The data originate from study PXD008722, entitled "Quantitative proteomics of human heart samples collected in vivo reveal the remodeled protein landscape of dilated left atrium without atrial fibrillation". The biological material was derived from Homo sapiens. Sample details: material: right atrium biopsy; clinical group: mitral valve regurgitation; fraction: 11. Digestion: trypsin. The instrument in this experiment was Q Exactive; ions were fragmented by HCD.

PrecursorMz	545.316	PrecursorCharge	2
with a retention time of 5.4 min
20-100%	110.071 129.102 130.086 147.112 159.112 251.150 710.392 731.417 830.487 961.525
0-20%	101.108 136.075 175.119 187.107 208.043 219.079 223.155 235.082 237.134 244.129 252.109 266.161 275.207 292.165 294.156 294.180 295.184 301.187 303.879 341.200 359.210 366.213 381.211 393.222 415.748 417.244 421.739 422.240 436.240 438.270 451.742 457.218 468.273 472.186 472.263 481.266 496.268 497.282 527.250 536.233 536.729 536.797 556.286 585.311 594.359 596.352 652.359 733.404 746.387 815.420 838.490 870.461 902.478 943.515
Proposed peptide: KMVHGVYKK
Confidence: secure
Runners-up: none
Modified residues: none; Formula: C50H84N14O11S; Theoretical neutral mass: 1088.6165 Da; Intensity explained: 57%; Bonds covered: 7 of 8; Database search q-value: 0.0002; Measured neutral mass: 1088.617 Da
Interpreted peaks: a1 (101.108); H immonium (110.071); y1-H2O (129.102); y1-NH3 (130.086); Y immonium (136.075); y1 (147.112); y2 (275.207); int. VHG (294.156); b3-H2O (341.200); b3 (359.210); y6++ (366.213); int. VHGV (393.222); y7++ (415.748); y3 (438.270); int. HGVY (457.218); a4 (468.273); b8++ (472.263); y8++ (481.266); b4 (496.268); prec-NH3++ (536.797); y5 (594.359); b6 (652.359); y6 (731.417); b7 (815.420); y7 (830.487); b8 (943.515); y8 (961.525)